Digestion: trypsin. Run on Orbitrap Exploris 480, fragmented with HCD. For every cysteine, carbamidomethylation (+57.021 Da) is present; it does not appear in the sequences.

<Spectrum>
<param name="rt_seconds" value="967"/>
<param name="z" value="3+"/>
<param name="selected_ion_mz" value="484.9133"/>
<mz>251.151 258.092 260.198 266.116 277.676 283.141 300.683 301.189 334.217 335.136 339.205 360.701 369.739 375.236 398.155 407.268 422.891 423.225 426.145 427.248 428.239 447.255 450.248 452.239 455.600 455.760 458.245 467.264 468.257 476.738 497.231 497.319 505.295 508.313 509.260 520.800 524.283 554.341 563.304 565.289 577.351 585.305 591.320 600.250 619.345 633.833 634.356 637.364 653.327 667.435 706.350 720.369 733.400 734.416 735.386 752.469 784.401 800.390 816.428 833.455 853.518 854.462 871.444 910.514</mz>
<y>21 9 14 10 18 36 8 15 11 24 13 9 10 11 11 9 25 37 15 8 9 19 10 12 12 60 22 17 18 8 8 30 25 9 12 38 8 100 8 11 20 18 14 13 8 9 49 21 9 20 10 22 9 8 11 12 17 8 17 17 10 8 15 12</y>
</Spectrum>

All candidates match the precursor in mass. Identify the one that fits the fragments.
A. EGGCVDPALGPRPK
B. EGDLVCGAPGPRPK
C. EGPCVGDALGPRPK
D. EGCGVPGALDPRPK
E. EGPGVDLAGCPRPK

Result: C, EGPCVGDALGPRPK. Matched b and y ion counts: 7 for A, 4 for B, 13 for C, 4 for D and 3 for E.

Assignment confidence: 99%
Peak annotations:
mz,ion
497.319,y4
554.341,y5
277.676,y5^2+
667.435,y6
334.217,y6^2+
369.739,y7^2+
427.248,y8^2+
910.514,y9
455.760,y9^2+
505.295,y10^2+
585.305,y11^2+
633.833,y12^2+
422.891,y12^3+
600.250,b6
266.116,b3-18
426.145,b4-18
339.205,internal-ALGP
423.225,y12^3+ isotope